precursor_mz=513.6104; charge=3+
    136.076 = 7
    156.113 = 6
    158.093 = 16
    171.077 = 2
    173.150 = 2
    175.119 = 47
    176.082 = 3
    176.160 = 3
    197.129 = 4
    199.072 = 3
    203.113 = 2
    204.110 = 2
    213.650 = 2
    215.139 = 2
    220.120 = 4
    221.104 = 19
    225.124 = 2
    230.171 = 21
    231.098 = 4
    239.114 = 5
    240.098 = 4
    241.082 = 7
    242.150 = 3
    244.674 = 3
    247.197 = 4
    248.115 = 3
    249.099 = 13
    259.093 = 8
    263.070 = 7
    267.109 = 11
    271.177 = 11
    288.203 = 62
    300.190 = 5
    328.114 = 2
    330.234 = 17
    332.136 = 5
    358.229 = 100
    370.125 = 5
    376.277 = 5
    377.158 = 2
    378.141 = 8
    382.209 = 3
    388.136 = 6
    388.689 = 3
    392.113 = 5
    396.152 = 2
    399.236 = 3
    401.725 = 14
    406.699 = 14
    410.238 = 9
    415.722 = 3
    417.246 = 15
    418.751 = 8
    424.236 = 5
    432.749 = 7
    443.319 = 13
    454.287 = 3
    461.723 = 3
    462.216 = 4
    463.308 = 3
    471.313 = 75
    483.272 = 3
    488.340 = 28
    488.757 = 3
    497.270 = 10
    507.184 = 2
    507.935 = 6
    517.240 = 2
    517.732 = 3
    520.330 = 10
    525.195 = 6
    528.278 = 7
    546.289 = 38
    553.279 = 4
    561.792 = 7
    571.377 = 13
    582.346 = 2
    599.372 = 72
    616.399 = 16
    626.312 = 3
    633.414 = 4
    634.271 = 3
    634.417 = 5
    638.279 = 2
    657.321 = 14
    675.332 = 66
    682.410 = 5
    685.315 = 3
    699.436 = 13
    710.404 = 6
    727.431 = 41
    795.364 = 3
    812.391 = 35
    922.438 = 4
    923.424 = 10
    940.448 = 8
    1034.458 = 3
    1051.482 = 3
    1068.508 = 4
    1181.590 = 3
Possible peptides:
- [+229.1629]-QLQQHEEELR - near certain
Mods: a TMT 6/10/11-plex tag on the N-terminus | Chemical formula: C62[13C]4H108N19[15N]O22 | Error: +2.7 ppm | Matched intensity: 78% | Protein match: Small ribosomal subunit protein mS31 (Mrps31, Q61733) | Residues: 169-178 | Protein's organism: Mus musculus | Residues whose order the peaks leave open: none
Ion assignments:
158.09 y1-NH3
175.12 y1
230.17 tag ion
231.10 internal EE-CO
239.11 internal HE-CO
241.08 internal EE-H2O
242.15 internal LQ
249.10 internal HE-H2O
259.09 internal EE
267.11 internal HE
271.18 y2-NH3
288.20 y2
330.23 a1
358.23 b1
370.13 internal EEE-H2O
378.14 internal HEE-H2O
388.14 internal EEE
396.15 internal HEE
399.24 y3-H2O
406.70 y6++
417.25 y3
424.24 b5-NH3++
432.75 b5++
443.32 a2
454.29 b2-NH3
461.72 y7-H2O++
462.22 y7-NH3++
471.31 b2
488.76 b6-NH3++
497.27 b6++
507.94 precursor-NH3+++
525.20 internal HEEE
528.28 y4-H2O
546.29 y4
553.28 b7-NH3++
561.79 b7++
571.38 a3
582.35 b3-NH3
599.37 b3
626.31 b8++
657.32 y5-H2O
675.33 y5
699.44 a4
710.40 b4-NH3
727.43 b4
795.36 y6-NH3
812.39 y6
922.44 y7-H2O
923.42 y7-NH3
940.45 y7
1051.48 y8-NH3
1068.51 y8
1181.59 y9

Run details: The sample comes from Mus musculus. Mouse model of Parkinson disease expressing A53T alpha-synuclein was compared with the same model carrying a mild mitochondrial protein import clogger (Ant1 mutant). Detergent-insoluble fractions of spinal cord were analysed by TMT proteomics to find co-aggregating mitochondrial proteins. Sample conditions: material: spinal cord, Triton X-100 insoluble fraction; extract: 0.5% Triton X-100 insoluble fraction. Protein cleavage by trypsin. The measurements were made on Orbitrap Fusion Lumos.